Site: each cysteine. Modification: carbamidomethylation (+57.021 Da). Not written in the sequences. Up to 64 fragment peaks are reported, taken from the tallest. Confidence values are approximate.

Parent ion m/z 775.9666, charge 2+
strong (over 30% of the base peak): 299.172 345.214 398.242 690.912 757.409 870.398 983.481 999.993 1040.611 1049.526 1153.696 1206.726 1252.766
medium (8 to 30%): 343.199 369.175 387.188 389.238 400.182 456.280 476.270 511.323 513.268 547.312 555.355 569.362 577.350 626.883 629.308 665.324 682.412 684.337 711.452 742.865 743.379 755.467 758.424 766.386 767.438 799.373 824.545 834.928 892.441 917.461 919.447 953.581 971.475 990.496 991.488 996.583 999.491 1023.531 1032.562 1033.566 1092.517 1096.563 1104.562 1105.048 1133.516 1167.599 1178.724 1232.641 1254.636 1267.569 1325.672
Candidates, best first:
* GLQVLSELRPLPTK: 0.99
Mods: none
Chemical formula: C70H123N19O20
Theoretical neutral mass: 1549.9192 Da
Error: -0.3 ppm
Share of listed intensity explained: 45%
Cleavages seen: 9 of 13
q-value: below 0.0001
Residues whose order the peaks leave open: G1-L2, P10-L11, P12-K14
Peak identities: 1040.611 y9, 1153.696 y10, 299.172 b3, 398.242 b4, 1252.766 y11, 345.214 y3, 690.912 y12++, 1206.726 b11, 824.545 y7, 996.583 b9, 953.581 y8, 555.355 y5, 682.412 y12-NH3++, 511.323 b5, 626.883 y11++, 711.452 y6, 577.350 y10++, 1178.724 a11

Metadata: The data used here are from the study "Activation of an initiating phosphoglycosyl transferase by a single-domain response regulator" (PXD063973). The sample under study is from Myxococcus xanthus DK 1622. Sample details: strain: DK1622 background; material: cells. For digestion, trypsin was used. The fragmentation method was HCD, and the measurements were made on Orbitrap Exploris 480.